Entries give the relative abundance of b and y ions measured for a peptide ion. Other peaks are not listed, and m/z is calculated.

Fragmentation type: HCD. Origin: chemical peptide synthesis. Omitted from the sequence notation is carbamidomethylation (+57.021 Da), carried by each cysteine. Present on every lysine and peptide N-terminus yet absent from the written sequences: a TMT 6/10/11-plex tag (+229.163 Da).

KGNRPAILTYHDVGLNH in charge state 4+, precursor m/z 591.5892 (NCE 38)
{156.08, 100.0} = y1
{270.12, 10.0} = y2
{294.22, 4.0} = b1 2+
{361.57, 1.0} = b6 3+
{383.20, 1.0} = y3
{396.19, 5.0} = y7 2+
{399.26, 2.0} = b7 3+
{436.96, 2.0} = b8 3+
{440.23, 6.0} = y4
{457.80, 7.0} = b4 2+
{470.64, 10.0} = b9 3+
{524.99, 10.0} = b10 3+
{539.29, 6.0} = y5
{570.68, 9.0} = b11 3+
{587.43, 2.0} = b1
{598.39, 8.0} = b7 2+
{609.02, 49.0} = b12 3+
{642.04, 3.0} = b13 3+
{654.32, 5.0} = y6
{654.93, 8.0} = b8 2+
{661.05, 8.0} = b14 3+
{705.45, 31.0} = b9 2+
{736.76, 2.0} = b16 3+
{786.98, 23.0} = b10 2+
{855.51, 2.0} = b11 2+
{913.03, 2.0} = b12 2+

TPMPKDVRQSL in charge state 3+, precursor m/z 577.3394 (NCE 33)
{132.10, 2.0} = y1
{219.13, 1.0} = y2
{331.22, 14.0} = b1
{503.29, 1.0} = y4
{507.31, 4.0} = b5 2+
{559.31, 3.0} = b3
{564.83, 100.0} = b6 2+
{586.35, 4.0} = y8 2+
{602.36, 51.0} = y5
{614.36, 5.0} = b7 2+
{692.41, 1.0} = b8 2+
{700.40, 21.0} = y10 2+

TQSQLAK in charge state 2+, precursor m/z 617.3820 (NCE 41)
{331.22, 79.0} = b1
{376.28, 100.0} = y1
{447.31, 76.0} = y2
{459.28, 60.0} = b2
{546.31, 32.0} = b3
{560.40, 52.0} = y3
{674.37, 85.0} = b4
{688.46, 14.0} = y4
{775.49, 43.0} = y5
{787.45, 82.0} = b5
{858.49, 47.0} = b6
{903.55, 19.0} = y6

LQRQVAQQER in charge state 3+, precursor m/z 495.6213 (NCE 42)
{175.12, 100.0} = y1
{304.16, 15.0} = y2
{314.21, 36.0} = b3 2+
{343.25, 43.0} = b1
{378.24, 28.0} = b4 2+
{427.77, 26.0} = b5 2+
{432.22, 21.0} = y3
{463.29, 38.0} = b6 2+
{471.31, 39.0} = b2
{527.32, 58.0} = b7 2+
{560.28, 27.0} = y4
{571.80, 11.0} = y9 2+
{591.35, 24.0} = b8 2+
{627.41, 13.0} = b3
{631.32, 81.0} = y5
{655.87, 26.0} = b9 2+
{730.38, 35.0} = y6
{858.44, 23.0} = y7
{925.58, 5.0} = b6

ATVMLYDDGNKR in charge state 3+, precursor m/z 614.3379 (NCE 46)
{175.12, 80.0} = y1
{301.21, 66.0} = b1
{352.22, 63.0} = y4 2+
{402.26, 86.0} = b2
{409.74, 20.0} = y5 2+
{501.32, 100.0} = b3
{632.36, 74.0} = b4
{703.44, 32.0} = y4
{745.45, 18.0} = b5
{818.47, 8.0} = y5
{1096.56, 8.0} = y7
{1209.64, 6.0} = y8

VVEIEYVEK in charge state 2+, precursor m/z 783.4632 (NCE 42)
{329.24, 100.0} = b1
{376.28, 54.0} = y1
{428.31, 44.0} = b2
{505.32, 33.0} = y2
{557.35, 86.0} = b3
{604.39, 19.0} = y3
{670.43, 23.0} = b4
{767.45, 16.0} = y4
{799.48, 41.0} = b5
{896.49, 10.0} = y5
{962.54, 13.0} = b6
{1009.58, 6.0} = y6
{1061.61, 4.0} = b7
{1138.62, 4.0} = y7
{1190.65, 2.0} = b8
{1237.69, 5.0} = y8

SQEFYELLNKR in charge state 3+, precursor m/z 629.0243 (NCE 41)
{175.12, 57.0} = y1
{266.69, 6.0} = y2 2+
{317.20, 24.0} = b1
{380.26, 8.0} = y4 2+
{436.80, 45.0} = y5 2+
{445.26, 32.0} = b2
{501.32, 8.0} = y6 2+
{532.38, 5.0} = y2
{574.30, 100.0} = b3
{582.85, 4.0} = y7 2+
{646.42, 14.0} = y3
{656.38, 15.0} = y8 2+
{720.91, 6.0} = y9 2+
{721.37, 94.0} = b4
{759.50, 14.0} = y4
{784.94, 9.0} = y10 2+
{872.59, 17.0} = y5
{884.44, 54.0} = b5
{1001.63, 16.0} = y6
{1013.48, 75.0} = b6
{1126.56, 23.0} = b7
{1164.69, 16.0} = y7
{1239.65, 6.0} = b8
{1311.76, 17.0} = y8
{1353.69, 4.0} = b9
{1440.80, 9.0} = y9

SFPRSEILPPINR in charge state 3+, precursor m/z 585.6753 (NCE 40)
{175.12, 69.0} = y1
{250.15, 4.0} = y4 2+
{289.16, 6.0} = y2
{298.68, 12.0} = y5 2+
{317.20, 14.0} = b1
{359.22, 16.0} = b4 2+
{402.25, 6.0} = y3
{402.73, 4.0} = b5 2+
{464.27, 32.0} = b2
{467.25, 47.0} = b6 2+
{476.28, 2.0} = y8 2+
{499.30, 26.0} = y4
{523.80, 39.0} = b7 2+
{561.32, 2.0} = b3
{580.34, 100.0} = b8 2+
{596.35, 72.0} = y5
{628.86, 23.0} = b9 2+
{646.38, 6.0} = y11 2+
{677.39, 10.0} = b10 2+
{709.44, 19.0} = y6
{719.91, 4.0} = y12 2+
{733.93, 4.0} = b11 2+
{790.95, 12.0} = b12 2+
{822.52, 14.0} = y7
{933.50, 7.0} = b6
{951.56, 7.0} = y8
{1038.59, 13.0} = y9
{1046.58, 6.0} = b7
{1159.67, 8.0} = b8

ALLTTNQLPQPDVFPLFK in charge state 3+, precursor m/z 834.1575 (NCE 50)
{301.21, 70.0} = b1
{376.28, 33.0} = y1
{414.29, 100.0} = b2
{523.34, 25.0} = y2
{527.38, 57.0} = b3
{628.42, 29.0} = b4
{636.43, 8.0} = y3
{729.47, 10.0} = b5
{733.48, 21.0} = y4
{843.51, 14.0} = b6
{880.55, 3.0} = y5
{971.57, 5.0} = b7